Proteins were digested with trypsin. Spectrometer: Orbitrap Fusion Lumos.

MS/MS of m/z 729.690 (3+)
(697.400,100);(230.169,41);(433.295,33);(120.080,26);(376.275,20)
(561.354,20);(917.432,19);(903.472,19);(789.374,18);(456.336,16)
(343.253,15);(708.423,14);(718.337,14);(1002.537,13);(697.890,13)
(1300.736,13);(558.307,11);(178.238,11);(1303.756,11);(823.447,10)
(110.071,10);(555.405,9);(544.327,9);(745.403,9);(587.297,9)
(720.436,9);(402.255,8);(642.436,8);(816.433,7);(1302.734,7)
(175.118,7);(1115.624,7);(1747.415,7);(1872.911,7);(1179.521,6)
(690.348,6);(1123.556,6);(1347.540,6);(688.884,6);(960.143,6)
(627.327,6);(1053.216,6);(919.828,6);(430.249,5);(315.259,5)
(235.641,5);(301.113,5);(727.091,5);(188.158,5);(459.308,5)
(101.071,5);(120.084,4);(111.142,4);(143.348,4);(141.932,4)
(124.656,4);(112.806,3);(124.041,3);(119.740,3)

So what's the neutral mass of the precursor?
Taking the proton mass 1.00728 off the m/z and then multiplying by 3 gives 2186.048 Da.

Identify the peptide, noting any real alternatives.
1. [TMT6plex]-AEQC[Carbamidomethyl]AQFDGQDFQGK[TMT6plex] | 0.99

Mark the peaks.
{"Q immonium": 101.071, "F immonium": 120.080, "whole tag": 230.169, "int. DGQ": 301.113, "y1+": 376.275, "a2+": 402.255, "b2+": 430.249, "y2+": 433.295, "y3-NH3+": 544.327, "b3+": 558.307, "y3+": 561.354, "a4+": 690.348, "y4+": 708.423, "b4+": 718.337, "b5+": 789.374, "y5+": 823.447, "b6+": 917.432, "y8+": 1123.556, "b8+": 1179.521}

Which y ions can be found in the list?
y1, y2, y3, y4, y5 and y8.